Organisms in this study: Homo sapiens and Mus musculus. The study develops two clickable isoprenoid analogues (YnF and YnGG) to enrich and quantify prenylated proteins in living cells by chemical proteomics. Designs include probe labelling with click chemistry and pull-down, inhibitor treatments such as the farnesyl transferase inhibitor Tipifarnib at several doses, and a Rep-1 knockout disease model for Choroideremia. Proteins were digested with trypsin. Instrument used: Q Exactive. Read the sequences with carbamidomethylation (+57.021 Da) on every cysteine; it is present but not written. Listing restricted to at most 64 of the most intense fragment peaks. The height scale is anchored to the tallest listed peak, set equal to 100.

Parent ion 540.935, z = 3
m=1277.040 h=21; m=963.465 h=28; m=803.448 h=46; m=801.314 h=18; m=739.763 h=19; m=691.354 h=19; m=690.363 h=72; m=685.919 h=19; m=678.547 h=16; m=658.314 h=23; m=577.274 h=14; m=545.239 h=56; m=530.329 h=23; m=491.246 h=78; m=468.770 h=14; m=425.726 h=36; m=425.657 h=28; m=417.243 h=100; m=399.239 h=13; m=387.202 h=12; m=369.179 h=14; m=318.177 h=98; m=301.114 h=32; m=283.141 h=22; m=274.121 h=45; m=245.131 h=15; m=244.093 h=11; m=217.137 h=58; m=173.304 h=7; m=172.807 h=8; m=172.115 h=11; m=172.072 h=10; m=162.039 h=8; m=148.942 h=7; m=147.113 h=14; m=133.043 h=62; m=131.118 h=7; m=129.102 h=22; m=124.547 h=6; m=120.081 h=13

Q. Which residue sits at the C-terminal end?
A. The residue is lysine (K).

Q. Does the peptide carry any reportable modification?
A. No, none.

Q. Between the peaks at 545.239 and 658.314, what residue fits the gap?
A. Peak-to-peak difference 113.075; matches leucine or isoleucine (L/I), residue mass 113.084.

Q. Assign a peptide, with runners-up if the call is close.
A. MLGNEICLCIVGNK
Conf.: 0.99
Runners-up: none

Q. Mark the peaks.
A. y4 (417.243), y3 (318.177), y6 (690.363), Imm-C(cam) (133.043), a2 (217.137), b5 (545.239), y7 (803.448), internal-IC (274.121), internal-GNE (301.114), y8 (963.465), y5 (530.329), b6 (658.314), y1-H2O (129.102), b7-NH3 (801.314), b2 (245.131), y1 (147.113), internal-ICL (387.202), internal-NE (244.093), internal-GN (172.072)

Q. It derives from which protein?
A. Ras-related protein Rab-21 (RAB21, Q9UL25, Homo sapiens), residues 120 to 133 (shared; other genes: 1).